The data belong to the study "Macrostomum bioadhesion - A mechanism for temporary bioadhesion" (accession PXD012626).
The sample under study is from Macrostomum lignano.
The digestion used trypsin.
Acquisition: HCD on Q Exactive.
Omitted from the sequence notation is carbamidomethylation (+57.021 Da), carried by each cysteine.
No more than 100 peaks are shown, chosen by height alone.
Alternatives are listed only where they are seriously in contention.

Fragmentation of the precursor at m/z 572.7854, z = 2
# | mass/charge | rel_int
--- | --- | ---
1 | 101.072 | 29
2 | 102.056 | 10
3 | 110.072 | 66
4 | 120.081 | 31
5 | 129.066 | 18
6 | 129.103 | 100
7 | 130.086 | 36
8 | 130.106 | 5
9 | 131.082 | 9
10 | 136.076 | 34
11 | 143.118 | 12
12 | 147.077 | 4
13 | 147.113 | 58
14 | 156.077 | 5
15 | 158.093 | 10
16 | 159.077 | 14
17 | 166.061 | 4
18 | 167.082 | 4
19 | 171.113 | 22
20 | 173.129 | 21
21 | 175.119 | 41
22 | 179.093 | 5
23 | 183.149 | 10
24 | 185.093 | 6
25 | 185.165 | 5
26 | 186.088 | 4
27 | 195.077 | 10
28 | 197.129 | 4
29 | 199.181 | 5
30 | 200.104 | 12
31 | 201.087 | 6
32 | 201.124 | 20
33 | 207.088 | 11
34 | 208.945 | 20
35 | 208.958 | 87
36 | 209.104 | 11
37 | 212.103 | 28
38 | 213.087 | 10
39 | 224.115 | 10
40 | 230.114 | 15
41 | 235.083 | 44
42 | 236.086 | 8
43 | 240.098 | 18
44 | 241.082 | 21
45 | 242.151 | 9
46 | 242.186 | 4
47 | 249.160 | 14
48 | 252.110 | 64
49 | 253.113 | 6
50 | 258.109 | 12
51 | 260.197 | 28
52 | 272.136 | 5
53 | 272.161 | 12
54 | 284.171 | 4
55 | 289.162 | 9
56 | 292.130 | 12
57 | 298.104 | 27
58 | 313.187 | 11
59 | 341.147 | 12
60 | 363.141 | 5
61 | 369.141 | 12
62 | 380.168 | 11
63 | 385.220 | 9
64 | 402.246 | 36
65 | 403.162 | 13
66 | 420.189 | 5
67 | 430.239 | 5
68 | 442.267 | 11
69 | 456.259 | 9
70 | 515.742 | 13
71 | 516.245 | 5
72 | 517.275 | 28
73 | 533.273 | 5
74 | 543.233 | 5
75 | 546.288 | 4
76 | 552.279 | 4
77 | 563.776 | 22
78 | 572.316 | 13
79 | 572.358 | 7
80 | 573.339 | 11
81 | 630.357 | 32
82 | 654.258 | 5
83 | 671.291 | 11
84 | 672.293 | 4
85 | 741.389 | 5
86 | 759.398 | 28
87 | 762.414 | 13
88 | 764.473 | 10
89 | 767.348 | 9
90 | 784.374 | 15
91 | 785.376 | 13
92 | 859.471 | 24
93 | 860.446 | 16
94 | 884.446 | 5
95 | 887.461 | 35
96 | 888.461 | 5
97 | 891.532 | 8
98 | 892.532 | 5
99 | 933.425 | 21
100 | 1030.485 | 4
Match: QEGAELDLNR, confident, 99%
Observed mass: 1143.556 Da
Marked peaks: 101.072 -> a1; 102.056 -> imm E; 158.093 -> y1-NH3; 175.119 -> y1; 230.114 -> a2; 240.098 -> b2-H2O; 241.082 -> b2-NH3; 258.109 -> b2; 272.136 -> y2-NH3; 289.162 -> y2; 298.104 -> b3-NH3; 369.141 -> b4-NH3; 385.220 -> y3-NH3; 402.246 -> y3; 517.275 -> y4; 563.776 -> precursor-H2O++; 630.357 -> y5; 741.389 -> y6-H2O; 759.398 -> y6; 887.461 -> y8; 888.461 -> y8 isotope